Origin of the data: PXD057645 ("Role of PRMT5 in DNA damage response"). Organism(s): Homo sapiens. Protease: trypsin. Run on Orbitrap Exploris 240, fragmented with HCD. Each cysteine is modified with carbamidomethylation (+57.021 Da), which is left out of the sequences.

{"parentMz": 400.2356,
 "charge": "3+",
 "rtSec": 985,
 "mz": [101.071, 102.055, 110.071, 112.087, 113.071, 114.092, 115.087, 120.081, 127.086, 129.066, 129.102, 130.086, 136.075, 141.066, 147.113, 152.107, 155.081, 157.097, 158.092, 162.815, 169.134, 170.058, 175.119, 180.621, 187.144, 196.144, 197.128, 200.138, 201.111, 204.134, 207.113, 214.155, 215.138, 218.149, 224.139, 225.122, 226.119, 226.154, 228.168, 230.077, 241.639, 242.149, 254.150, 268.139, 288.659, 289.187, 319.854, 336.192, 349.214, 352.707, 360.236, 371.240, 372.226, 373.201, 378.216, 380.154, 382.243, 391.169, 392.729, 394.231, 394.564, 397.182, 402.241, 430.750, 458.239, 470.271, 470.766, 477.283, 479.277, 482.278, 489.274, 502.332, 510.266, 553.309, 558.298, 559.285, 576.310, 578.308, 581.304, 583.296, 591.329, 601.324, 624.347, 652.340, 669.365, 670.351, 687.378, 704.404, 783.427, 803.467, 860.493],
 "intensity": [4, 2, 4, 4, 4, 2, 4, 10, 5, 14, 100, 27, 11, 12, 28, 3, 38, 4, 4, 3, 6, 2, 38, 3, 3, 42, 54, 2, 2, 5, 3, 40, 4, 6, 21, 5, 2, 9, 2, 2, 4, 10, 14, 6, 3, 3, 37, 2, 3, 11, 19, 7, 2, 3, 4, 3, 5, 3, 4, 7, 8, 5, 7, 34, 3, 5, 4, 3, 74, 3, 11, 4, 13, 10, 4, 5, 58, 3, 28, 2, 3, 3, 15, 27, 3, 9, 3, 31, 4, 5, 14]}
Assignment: QLPGVKSEGKR
Confidence in the match: near certain, 99%
Modifications: none
Mass error: +1.7 ppm
Bonds covered: 8 of 10
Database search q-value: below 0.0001
Protein match: Poly [ADP-ribose] polymerase 1 (PARP1, P09874)
Organism: Homo sapiens
Order not shown by the fragments: Q1-L2, G9-K10
Ion assignments: 101.071 (a1), 102.055 (imm. E), 112.087 (imm. R-NH3), 127.086 (internal-PG-CO), 129.102 (internal-GV-CO), 155.081 (internal-PG), 157.097 (internal-GV), 158.092 (y1-NH3), 175.119 (y1), 180.621 (y3++), 214.155 (a2), 224.139 (b2-H2O), 225.122 (b2-NH3), 228.168 (internal-VK), 242.149 (b2), 254.150 (internal-PGV), 288.659 (y5++), 319.854 (y9+++), 352.707 (y6++), 360.236 (y3), 372.226 (internal-GVKS), 378.216 (b4-H2O), 382.243 (internal-PGVK), 394.231 (precursor-H2O+++), 394.564 (precursor-H2O+++ isotope), 402.241 (y7++), 430.750 (y8++), 470.271 (y9-H2O++), 470.766 (y9-NH3++), 477.283 (b5-H2O), 479.277 (y9++), 489.274 (y4), 558.298 (y5-H2O), 559.285 (y5-NH3), 576.310 (y5), 687.378 (y6-NH3), 704.404 (y6), 803.467 (y7), 860.493 (y8)